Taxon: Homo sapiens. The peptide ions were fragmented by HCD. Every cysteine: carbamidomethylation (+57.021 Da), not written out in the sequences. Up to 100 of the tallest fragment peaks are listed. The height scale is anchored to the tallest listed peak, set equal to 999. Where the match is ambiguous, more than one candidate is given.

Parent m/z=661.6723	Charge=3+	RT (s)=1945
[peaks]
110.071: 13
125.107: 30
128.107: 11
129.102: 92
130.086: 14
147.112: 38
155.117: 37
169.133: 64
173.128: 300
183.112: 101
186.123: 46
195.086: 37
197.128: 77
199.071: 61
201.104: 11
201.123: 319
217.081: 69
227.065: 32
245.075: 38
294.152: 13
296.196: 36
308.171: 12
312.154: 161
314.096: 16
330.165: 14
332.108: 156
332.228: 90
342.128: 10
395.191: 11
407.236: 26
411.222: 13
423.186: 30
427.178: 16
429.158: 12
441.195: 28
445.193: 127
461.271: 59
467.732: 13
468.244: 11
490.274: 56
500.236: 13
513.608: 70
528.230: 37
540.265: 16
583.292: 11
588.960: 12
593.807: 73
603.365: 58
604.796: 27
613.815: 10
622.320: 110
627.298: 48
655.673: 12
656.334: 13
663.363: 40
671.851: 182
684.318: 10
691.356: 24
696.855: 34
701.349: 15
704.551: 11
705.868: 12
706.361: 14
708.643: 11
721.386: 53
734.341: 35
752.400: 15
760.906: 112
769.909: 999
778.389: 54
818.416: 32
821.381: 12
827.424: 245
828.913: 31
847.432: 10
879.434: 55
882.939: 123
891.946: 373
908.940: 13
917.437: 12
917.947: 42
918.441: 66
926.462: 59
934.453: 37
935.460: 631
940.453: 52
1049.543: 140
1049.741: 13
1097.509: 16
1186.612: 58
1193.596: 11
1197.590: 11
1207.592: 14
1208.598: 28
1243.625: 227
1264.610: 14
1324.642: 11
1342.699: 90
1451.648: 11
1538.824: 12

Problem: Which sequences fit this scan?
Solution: LSEDPVVGHLGTSTEEGKK
Confidence: firm

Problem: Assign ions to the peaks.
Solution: 769.909 -> y15^2 | 935.460 -> y18^2 | 891.946 -> y17^2 | 201.123 -> b2 | 173.128 -> a2 | 827.424 -> y16^2 | 1243.625 -> y12 | 671.851 -> y13^2 | 312.154 -> b3-18 | 332.108 -> int(SED) | 1049.543 -> y10 | 445.193 -> b4 | 882.939 -> y17-18^2 | 760.906 -> y15-18^2 | 622.320 -> y12^2 | 183.112 -> b2-18 | 129.102 -> y1-18 | 1342.699 -> y13 | 332.228 -> y3 | 197.128 -> int(PV) | 593.807 -> y11^2 | 217.081 -> int(SE) | 918.441 -> y9-18 | 169.133 -> int(PV-28) | 199.071 -> int(SE-18) | 461.271 -> y4 | 926.462 -> y18-18^2 | 1186.612 -> y11 | 490.274 -> int(PVVGH) | 879.434 -> y8 | 778.389 -> y7 | 721.386 -> y14^2 | 186.123 -> int(GK) | 245.075 -> int(ED) | 147.112 -> y1 | 195.086 -> int(GH) | 934.453 -> b9 | 296.196 -> int(PVV) | 227.065 -> int(ED-18) | 818.416 -> y16-18^2 | 441.195 -> int(EDPV) | 407.236 -> int(VGHL) | 691.356 -> y6 | 314.096 -> int(SED-18) | 427.178 -> b4-18 | 130.086 -> y1-17 | 330.165 -> b3 | 411.222 -> int(DPVV) | 467.732 -> b9^2 | 110.071 -> imm H | 429.158 -> int(SEDP) | 308.171 -> int(GHL) | 1538.824 -> y15 | 655.673 -> p-18^3 | 342.128 -> int(EDP)

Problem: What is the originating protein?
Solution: tRNA (guanine-N(7)-)-methyltransferase (METTL1, Q9UBP6), residues 225 to 243.

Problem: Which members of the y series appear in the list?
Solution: y1, y3, y4, y6, y7, y8, y10, y11, y12, y13, y14, y15, y16, y17 and y18.

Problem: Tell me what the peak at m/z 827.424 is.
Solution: The peak at m/z 827.424 is y16^2: the last 16 residues (DPVVGHLGTSTEEGKK), charge 2+.